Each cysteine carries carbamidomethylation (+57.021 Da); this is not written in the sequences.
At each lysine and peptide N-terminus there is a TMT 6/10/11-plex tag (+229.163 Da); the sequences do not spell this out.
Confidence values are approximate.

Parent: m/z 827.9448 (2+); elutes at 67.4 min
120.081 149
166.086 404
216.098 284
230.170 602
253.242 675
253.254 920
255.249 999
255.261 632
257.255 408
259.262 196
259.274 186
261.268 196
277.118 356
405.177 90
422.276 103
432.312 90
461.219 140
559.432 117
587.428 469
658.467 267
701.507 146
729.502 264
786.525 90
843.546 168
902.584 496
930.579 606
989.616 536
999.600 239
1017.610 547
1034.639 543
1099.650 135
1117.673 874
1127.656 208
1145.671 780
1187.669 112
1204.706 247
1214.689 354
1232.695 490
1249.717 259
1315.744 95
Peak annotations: 166.086 y1 +F; 587.428 b1 +K; 658.467 b2 +A; 729.502 b3 +A; 786.525 b4 +G; 843.546 b5 +G; 930.579 b6 +S; 1017.610 b7 +S; 1145.671 b8 +Q; 1232.695 b9 +S; 277.118 y2-H2O; 405.177 y3-H2O; 999.600 b7-H2O; 1127.656 b8-H2O; 1214.689 b9-H2O; 559.432 a1; 701.507 a3; 902.584 a6; 989.616 a7; 1117.673 a8; 1204.706 a9; 120.081 F immonium; 230.170 tag ion
Sequence: KAAGGSSQSQEF
Est. probability: 99%
Modified residues: only the fixed ones; Chemical formula: C65[13C]8H117N17[15N]2O24; Calculated mass: 1653.8728 Da; Precursor mass error: +1.4 ppm; Cleavages seen: 10 of 11; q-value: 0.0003

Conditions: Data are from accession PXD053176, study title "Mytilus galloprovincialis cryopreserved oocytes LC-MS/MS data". Organism of origin: Mytilus galloprovincialis. Conditions of this sample: material: oocytes; multiplexed conditions: seawater control, DMSO 1.5 M, ethylene glycol 1.5 M, each cryoprotectant with flash freezing or monitored slow freezing; fraction: 4. Digestion: trypsin. The measurements were made on LTQ Orbitrap Elite.